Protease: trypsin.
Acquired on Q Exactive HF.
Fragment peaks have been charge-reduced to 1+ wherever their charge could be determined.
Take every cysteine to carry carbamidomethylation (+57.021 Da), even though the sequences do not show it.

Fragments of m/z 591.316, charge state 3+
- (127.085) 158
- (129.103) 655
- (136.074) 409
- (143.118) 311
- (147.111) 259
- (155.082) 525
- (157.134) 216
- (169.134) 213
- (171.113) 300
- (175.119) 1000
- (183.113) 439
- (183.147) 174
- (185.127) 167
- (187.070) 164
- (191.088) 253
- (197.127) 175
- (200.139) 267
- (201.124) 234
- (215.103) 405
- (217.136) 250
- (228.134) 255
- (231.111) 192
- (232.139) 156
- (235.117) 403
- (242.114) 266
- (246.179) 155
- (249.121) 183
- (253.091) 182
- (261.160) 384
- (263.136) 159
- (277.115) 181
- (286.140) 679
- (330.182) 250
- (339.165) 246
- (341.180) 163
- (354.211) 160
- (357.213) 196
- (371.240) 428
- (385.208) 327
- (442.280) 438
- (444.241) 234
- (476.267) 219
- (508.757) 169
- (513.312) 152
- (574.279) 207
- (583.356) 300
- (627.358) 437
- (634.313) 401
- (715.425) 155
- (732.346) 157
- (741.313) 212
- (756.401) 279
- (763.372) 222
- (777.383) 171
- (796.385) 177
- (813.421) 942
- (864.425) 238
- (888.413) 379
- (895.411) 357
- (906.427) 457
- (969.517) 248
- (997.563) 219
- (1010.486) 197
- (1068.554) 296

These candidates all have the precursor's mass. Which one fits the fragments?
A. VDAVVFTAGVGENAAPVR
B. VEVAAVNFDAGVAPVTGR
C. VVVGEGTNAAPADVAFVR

Which one? A, VDAVVFTAGVGENAAPVR.

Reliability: 0.99
Matched peaks:
* 175.119 = y1
* 813.421 = y8
* 286.140 = b3
* 442.280 = y4
* 627.358 = y6
* 371.240 = y3
* 215.103 = b2
* 385.208 = b4
* 756.401 = y7
* 228.134 = internal-AGV
* 969.517 = y10
* 357.213 = a4
* 354.211 = y3-NH3
* 513.312 = y5